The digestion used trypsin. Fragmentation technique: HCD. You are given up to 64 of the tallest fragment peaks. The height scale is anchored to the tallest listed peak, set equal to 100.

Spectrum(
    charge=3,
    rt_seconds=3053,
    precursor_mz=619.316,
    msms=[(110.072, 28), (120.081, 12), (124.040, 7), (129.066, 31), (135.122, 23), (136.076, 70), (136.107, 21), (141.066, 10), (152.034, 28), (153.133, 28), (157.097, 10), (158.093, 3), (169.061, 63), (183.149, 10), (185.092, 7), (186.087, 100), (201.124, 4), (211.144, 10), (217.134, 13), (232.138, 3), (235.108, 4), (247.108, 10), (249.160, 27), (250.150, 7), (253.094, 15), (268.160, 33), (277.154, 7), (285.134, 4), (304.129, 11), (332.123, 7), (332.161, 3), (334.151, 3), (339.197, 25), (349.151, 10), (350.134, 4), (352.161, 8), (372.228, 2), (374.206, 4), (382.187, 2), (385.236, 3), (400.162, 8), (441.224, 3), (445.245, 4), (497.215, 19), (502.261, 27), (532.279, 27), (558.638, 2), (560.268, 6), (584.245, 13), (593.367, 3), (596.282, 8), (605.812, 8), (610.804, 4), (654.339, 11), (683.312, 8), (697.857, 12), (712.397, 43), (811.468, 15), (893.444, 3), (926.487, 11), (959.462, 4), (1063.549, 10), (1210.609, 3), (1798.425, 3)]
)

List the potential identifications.
1. GQYISPFHDVPIYADK[Label:13C(6)] (almost certain)

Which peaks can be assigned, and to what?
y1+: 153.133
y2+: 268.160
y3+: 339.197
y4+: 502.261
y6+: 712.397
y7+: 811.468
y8+: 926.487
y9+: 1063.549
y9++: 532.279
y10+: 1210.609
y10++: 605.812
y11++: 654.339
y12++: 697.857
b2+: 186.087
b3+: 349.151
y1-H2O+: 135.122
y1-NH3+: 136.107
y2-H2O+: 250.150
b2-NH3+: 169.061
b3-NH3+: 332.123
a2+: 158.093
internal SP-CO: 157.097
internal PI-CO: 183.149
internal SP: 185.092
internal IS: 201.124
internal PI: 211.144
internal YA: 235.108
internal YI-CO: 249.160
internal HD: 253.094
internal YI: 277.154
internal FH: 285.134
internal SPF: 332.161
internal YAD: 350.134
internal HDV: 352.161
internal PIY: 374.206
internal PFH: 382.187
internal FHD: 400.162
internal ISPF: 445.245
internal PFHD: 497.215
internal PIYAD: 560.268
internal PFHDV: 596.282
immonium H: 110.072
immonium F: 120.081
immonium Y: 136.076

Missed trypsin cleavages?
It has none.

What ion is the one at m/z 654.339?
That peak, m/z 654.339, is y11++: the last 11 residues (PFHDVPIYADK), charge 2+.

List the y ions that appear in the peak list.
y1, y2, y3, y4, y6, y7, y8, y9, y10, y11 and y12.

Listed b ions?
b2 and b3.